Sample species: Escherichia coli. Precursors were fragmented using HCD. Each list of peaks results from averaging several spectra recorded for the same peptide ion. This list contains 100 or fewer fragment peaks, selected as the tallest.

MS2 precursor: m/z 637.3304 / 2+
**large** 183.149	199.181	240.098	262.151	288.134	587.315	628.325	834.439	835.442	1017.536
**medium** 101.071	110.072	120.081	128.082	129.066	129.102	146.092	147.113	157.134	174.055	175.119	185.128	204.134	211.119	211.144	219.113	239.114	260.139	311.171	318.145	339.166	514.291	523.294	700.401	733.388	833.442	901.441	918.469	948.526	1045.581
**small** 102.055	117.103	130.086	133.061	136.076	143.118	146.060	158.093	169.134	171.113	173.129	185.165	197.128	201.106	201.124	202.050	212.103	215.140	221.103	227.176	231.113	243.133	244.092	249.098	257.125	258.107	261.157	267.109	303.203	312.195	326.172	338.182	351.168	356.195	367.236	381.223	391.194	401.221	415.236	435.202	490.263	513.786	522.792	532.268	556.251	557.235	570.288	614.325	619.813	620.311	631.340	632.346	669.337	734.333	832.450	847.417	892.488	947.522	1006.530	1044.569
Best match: QQVW[Dioxidation]LPVESR, probability 99%
Chemical formula: C56H88N16O18; Monoisotopic mass: 1272.6462 Da; Share of listed intensity explained: 35%; Organism: Escherichia coli; Residues whose order the peaks leave open: none
Peak assignments: 101.07 = a1, 102.06 = immonium E, 158.09 = y1-NH3, 175.12 = y1, 239.11 = b2-H2O, 240.10 = b2-NH3, 257.13 = b2, 262.15 = y2, 326.17 = internal-PVE, 338.18 = b3-H2O, 339.17 = b3-NH3, 356.20 = b3, 391.19 = y3, 490.26 = y4, 556.25 = b4-H2O, 557.24 = b4-NH3, 570.29 = y5-NH3, 587.32 = y5, 628.33 = parent-H2O++, 669.34 = b5-H2O, 700.40 = y6, 901.44 = y7-NH3, 918.47 = y7, 1017.54 = y8